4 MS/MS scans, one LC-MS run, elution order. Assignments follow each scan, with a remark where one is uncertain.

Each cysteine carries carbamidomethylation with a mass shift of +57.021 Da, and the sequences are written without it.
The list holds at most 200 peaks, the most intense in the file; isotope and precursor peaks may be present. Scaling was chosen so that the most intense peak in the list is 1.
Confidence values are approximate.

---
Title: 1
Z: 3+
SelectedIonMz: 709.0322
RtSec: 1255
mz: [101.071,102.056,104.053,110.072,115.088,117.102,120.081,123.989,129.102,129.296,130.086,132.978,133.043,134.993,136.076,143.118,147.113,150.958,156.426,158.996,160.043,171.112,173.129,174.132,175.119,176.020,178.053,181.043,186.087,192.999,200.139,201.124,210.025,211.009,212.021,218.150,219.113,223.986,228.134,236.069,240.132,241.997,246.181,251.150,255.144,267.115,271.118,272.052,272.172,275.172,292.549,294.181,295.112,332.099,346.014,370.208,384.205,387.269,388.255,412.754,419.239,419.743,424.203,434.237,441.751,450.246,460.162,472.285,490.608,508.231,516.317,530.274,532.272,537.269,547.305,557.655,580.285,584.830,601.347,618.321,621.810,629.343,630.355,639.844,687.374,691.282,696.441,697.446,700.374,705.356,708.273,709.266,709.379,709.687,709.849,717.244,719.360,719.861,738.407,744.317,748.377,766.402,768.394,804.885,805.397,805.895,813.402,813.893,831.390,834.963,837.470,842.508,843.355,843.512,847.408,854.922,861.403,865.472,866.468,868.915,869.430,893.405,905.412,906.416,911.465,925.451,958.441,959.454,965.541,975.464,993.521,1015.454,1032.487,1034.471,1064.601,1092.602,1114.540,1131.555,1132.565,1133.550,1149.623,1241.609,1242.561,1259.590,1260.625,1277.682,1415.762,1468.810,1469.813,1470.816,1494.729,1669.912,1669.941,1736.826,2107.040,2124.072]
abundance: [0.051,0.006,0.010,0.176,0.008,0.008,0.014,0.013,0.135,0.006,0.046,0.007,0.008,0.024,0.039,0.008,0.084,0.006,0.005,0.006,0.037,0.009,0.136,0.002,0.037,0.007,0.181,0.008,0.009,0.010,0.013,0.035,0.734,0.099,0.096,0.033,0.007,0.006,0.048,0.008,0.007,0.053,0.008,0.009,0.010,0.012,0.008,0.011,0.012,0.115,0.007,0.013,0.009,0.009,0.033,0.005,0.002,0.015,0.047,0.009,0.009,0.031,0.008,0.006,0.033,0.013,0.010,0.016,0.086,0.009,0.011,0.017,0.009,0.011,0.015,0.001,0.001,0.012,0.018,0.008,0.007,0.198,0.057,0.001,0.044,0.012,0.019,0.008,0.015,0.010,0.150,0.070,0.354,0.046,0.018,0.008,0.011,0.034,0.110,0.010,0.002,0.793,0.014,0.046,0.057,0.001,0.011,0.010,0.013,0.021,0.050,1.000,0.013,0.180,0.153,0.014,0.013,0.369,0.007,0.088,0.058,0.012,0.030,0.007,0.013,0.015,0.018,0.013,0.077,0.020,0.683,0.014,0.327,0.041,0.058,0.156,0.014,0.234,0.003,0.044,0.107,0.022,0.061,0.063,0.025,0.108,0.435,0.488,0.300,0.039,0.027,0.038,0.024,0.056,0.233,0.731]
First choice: MREIVHVQVGQCGNQIGAK as its M+1 isotope - secure
Molecular formula: C88H150N30O27S2
Backbone bonds with an ion: 15 of 18
From protein: Tubulin beta chain (ACA1_080680, L8HE63)
Location: 1-19
Residues whose order the peaks leave open: M1-I4
Marked peaks:
Imm-Q: 101.07
Imm-E: 102.06
Imm-M: 104.05
Imm-H: 110.07
y1-H2O: 129.10
y1-NH3: 130.09
Imm-C(cam): 133.04
IG-CO internal: 143.12
y1: 147.11
IG internal: 171.11
GQ internal: 186.09
y2-H2O: 200.14
y2-NH3: 201.12
y2: 218.15
VQ internal: 228.13
b2-NH3: 271.12
y3: 275.17
CGN internal: 332.10
QIGA internal: 370.21
y4: 388.26
y8²⁺: 424.20
QCGN internal: 460.16
y10-NH3²⁺: 508.23
y5: 516.32
b4: 530.27
a5: 601.35
b5: 629.34
y6: 630.36
y7: 687.37
b12²⁺: 719.36
b12²⁺ iso1: 719.86
a6: 738.41
y14²⁺: 748.38
b6: 766.40
b14²⁺: 804.89
a7: 837.47
y8: 847.41
b7: 865.47
b7 iso1: 866.47
b15²⁺: 868.92
b16²⁺: 925.45
y9-NH3: 958.44
y9: 975.46
b8: 993.52
y10-NH3: 1015.45
y10: 1032.49
a9: 1064.60
b9: 1092.60
y11-NH3: 1114.54
y11: 1131.56
y11 iso1: 1132.57
b10: 1149.62
b11: 1277.68
b13: 1494.73
b15: 1736.83
p: 2124.07

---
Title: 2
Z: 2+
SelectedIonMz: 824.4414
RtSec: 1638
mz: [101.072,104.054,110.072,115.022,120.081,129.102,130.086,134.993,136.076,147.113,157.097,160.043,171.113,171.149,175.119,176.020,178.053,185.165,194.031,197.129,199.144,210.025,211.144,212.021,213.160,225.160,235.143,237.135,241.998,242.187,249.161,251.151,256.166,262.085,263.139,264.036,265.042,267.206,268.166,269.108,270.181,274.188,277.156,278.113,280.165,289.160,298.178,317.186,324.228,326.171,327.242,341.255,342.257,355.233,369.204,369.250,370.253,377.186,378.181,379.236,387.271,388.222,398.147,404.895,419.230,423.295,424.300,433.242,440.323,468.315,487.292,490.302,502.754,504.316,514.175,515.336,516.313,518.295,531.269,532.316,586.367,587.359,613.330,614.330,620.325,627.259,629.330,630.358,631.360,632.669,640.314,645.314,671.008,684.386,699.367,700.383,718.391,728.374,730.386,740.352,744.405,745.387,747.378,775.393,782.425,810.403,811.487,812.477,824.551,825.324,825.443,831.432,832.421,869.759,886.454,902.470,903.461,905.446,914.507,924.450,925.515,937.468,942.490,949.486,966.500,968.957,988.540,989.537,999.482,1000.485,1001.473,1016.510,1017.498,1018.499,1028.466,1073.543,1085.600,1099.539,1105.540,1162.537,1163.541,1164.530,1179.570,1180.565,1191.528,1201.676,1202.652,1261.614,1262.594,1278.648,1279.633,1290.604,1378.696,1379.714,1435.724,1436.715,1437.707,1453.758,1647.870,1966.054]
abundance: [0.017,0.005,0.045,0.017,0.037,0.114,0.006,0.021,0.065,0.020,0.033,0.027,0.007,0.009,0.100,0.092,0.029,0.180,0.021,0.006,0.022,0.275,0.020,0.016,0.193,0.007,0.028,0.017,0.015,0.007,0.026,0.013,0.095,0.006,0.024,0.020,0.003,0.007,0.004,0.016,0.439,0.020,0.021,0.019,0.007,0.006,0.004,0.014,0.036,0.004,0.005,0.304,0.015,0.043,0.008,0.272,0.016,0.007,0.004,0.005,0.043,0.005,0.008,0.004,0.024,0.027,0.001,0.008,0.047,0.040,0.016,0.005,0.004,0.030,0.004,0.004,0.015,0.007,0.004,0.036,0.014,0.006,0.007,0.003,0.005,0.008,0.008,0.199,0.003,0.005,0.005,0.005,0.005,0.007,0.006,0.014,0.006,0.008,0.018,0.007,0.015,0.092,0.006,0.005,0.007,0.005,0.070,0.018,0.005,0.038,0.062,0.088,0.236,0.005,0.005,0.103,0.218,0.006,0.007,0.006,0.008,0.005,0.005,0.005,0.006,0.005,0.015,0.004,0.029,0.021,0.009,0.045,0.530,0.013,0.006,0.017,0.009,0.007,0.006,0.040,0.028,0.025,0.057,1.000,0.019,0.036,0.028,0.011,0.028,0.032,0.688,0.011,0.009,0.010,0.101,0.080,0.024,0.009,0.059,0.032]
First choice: VLGVVYNASN[Deamidated]NELVR - favoured; VLGVVYN[Deamidated]ASNNELVR - outside chance
Same sequence; the site is what is uncertain.
From protein: 40S ribosomal protein S8 (ACA1_288920, L8HJ08)
Location: 78-92
Marked peaks (best match):
GV-CO internal: 129.10
Imm-Y: 136.08
GV internal: 157.10
LG internal: 171.11
VV-CO internal: 171.15
y1: 175.12
a2: 185.17
VV internal: 199.14
b2: 213.16
VY-CO internal: 235.14
a3: 242.19
GVV internal: 256.17
VY internal: 263.14
b3: 270.18
y2: 274.19
YN internal: 278.11
a4: 341.26
a4 iso1: 342.26
b4: 369.25
b4 iso1: 370.25
y3: 387.27
GVVY internal: 419.23
a5: 440.32
b5: 468.32
y4: 516.31
y5-NH3: 613.33
y5-NH3 iso1: 614.33
y5: 630.36
y5 iso1: 631.36
y11²⁺: 640.31
y6: 745.39
y7: 832.42
b9-NH3: 886.45
y8: 903.46
y9-H2O: 999.48
y9-H2O iso1: 1000.49
y9: 1017.50
y9 iso1: 1018.50
y10-H2O: 1162.54
y10-H2O iso1: 1163.54
y10: 1180.57
b12: 1261.61
y11-NH3: 1262.59
y11: 1279.63
y12: 1378.70
y13: 1435.72
y13 iso1: 1436.72
y13 iso2: 1437.71
p: 1647.87

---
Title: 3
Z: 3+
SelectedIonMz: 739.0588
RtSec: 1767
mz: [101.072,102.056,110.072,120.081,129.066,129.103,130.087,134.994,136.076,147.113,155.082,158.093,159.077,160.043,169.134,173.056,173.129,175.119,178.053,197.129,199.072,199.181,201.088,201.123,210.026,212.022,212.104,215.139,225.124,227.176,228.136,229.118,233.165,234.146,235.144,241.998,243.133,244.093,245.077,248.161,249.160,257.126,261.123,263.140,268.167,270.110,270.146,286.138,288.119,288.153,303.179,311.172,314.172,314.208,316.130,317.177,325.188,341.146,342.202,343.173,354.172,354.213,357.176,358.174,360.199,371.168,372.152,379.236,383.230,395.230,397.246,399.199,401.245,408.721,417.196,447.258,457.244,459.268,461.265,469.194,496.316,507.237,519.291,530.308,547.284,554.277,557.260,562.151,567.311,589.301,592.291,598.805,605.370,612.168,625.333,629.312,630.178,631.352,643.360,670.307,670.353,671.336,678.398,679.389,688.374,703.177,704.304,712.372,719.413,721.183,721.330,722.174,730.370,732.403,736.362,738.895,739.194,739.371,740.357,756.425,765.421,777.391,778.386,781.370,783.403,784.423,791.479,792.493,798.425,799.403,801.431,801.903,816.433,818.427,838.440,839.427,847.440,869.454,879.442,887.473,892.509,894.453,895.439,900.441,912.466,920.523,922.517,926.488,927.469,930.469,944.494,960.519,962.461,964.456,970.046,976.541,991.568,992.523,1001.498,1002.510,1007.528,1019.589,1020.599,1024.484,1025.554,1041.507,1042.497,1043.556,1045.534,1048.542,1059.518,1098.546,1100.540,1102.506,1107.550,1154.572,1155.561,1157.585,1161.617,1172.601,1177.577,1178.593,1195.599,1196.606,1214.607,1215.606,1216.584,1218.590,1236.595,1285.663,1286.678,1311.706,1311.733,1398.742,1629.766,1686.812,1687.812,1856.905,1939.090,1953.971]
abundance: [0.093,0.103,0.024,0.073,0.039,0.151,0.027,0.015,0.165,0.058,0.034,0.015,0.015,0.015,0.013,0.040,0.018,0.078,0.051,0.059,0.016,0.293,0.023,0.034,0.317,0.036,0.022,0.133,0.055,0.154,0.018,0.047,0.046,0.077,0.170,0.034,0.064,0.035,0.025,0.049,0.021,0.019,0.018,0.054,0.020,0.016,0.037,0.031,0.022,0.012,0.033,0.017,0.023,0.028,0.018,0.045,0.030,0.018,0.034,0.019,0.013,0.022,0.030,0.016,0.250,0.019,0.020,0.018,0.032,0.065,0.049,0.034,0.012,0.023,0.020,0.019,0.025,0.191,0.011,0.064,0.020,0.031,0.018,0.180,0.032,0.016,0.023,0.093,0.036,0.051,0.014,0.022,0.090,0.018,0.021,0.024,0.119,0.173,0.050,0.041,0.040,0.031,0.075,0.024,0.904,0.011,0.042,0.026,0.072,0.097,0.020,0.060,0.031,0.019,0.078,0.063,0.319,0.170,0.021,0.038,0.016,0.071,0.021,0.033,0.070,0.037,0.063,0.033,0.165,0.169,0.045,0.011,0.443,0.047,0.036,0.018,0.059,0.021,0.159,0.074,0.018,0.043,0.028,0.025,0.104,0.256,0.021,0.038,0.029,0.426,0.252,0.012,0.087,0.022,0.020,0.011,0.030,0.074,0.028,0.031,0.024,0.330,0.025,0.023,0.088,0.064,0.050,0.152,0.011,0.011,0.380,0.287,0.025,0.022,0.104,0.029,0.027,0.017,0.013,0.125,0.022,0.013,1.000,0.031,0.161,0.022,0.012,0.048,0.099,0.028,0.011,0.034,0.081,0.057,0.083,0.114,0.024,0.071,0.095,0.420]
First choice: KGPAPLNLEVPPYVFKDDSK as its M+1 isotope - favoured
Marked peaks:
Imm-E: 102.06
Imm-F: 120.08
y1-H2O: 129.10
y1-NH3: 130.09
Imm-Y: 136.08
y1: 147.11
y2: 234.15
PLN internal: 325.19
LEV internal: 342.20
b4: 354.21
NLE internal: 357.18
PAPL internal: 379.24
VPPY internal: 457.24
PLNLE internal: 567.31
y10-H2O²⁺: 589.30
y5: 592.29
b7: 678.40
b8: 791.48
y7: 838.44
b9: 920.52
y8: 1001.50
y8 iso1: 1002.51
b10: 1019.59
b10 iso1: 1020.60
b19-H2O²⁺: 1025.55
y19²⁺: 1043.56
y9: 1098.55
y10-H2O: 1177.58
y10: 1195.60
y10 iso1: 1196.61

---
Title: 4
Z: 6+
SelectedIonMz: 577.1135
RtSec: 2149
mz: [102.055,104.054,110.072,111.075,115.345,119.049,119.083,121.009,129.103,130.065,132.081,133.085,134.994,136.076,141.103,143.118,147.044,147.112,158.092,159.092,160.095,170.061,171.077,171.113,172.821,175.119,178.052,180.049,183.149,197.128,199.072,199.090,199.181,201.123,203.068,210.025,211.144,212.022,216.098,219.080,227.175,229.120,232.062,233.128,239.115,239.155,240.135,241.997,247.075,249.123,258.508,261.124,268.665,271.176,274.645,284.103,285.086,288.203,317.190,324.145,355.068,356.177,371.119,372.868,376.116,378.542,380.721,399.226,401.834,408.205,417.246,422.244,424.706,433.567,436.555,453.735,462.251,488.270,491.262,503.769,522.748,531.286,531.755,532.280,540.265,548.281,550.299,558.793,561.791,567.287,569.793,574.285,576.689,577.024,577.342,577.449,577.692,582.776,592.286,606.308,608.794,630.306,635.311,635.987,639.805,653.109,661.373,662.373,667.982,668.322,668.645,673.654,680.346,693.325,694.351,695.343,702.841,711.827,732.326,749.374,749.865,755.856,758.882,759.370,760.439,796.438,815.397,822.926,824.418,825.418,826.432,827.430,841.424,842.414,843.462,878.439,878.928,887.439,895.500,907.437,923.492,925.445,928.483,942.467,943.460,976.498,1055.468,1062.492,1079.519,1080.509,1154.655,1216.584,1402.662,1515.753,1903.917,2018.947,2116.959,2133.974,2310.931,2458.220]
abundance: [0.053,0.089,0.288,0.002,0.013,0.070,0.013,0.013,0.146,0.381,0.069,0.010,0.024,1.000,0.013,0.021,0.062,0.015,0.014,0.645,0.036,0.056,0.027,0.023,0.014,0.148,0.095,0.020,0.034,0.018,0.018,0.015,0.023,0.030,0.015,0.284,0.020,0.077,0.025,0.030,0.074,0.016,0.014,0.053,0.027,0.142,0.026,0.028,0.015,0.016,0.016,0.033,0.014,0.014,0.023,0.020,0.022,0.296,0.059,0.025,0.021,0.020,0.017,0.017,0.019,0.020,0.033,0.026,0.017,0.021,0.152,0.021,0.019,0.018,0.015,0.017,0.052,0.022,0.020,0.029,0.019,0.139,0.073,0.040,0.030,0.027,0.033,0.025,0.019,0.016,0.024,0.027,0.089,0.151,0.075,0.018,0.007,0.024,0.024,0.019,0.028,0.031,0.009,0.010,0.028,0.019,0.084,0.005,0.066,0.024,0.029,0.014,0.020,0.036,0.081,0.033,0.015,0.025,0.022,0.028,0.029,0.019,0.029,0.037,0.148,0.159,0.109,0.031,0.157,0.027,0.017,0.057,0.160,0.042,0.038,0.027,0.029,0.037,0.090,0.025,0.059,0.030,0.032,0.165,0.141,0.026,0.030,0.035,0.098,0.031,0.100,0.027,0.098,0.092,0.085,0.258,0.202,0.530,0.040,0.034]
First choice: YPIE[Methyl]HGIVTNWDDMEKIWHHTFYNELR - probable
Molecular formula: C160H225N41O44S
Backbone bonds with an ion: 19 of 26
Residues whose order the peaks leave open: Y1-P2, I3-G6, T9-N10, M14-K16
Marked peaks:
Imm-E: 102.06
Imm-M: 104.05
Imm-H: 110.07
Imm-H iso1: 111.08
Imm-Y: 136.08
GI-CO internal: 143.12
y1-NH3: 158.09
Imm-W: 159.09
Imm-W iso1: 160.10
GI internal: 171.11
y1: 175.12
PI-CO internal: 183.15
VT internal: 201.12
PI internal: 211.14
TN internal: 216.10
DM-CO internal: 219.08
a2: 233.13
HT internal: 239.12
DM internal: 247.08
TF internal: 249.12
b2: 261.12
y2-NH3: 271.18
y2: 288.20
WH internal: 324.15
b6²⁺: 356.18
DME internal: 376.12
y3: 417.25
b8²⁺: 462.25
PIE[Methyl]H internal: 491.26
b9-H2O²⁺: 503.77
y4: 531.29
y8-NH3²⁺: 531.76
y8²⁺: 540.27
PIE[Methyl]HG internal: 548.28
b10²⁺: 569.79
IWHH internal: 574.29
y9²⁺: 608.79
y14³⁺: 635.31
y15³⁺: 673.65
b6-H2O: 693.33
y5: 694.35
b12-NH3²⁺: 711.83
y11-H2O²⁺: 749.37
y11-NH3²⁺: 749.87
a7: 796.44
b7: 824.42
b7 iso1: 825.42
y6: 841.42
y13-NH3²⁺: 878.44
a8: 895.50
b8: 923.49
y7-NH3: 925.45
y7: 942.47
y8-NH3: 1062.49
y8: 1079.52
y9: 1216.58
y10: 1402.66
y11: 1515.75
y14: 1903.92
y15: 2018.95
y16-NH3: 2116.96
y16: 2133.97

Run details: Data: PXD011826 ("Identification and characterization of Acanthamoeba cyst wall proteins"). The sample was sourced from Acanthamoeba castellanii str. Neff. Proteomic identification of cyst wall proteins of Acanthamoeba castellanii from purified mature cyst walls. Biological replicates were digested in solution or in gel with trypsin or chymotrypsin and analysed by LC-MS/MS to identify lectin families. Experimental condition: strain: Neff; material: purified mature cyst walls. Digestion of the proteins employed trypsin.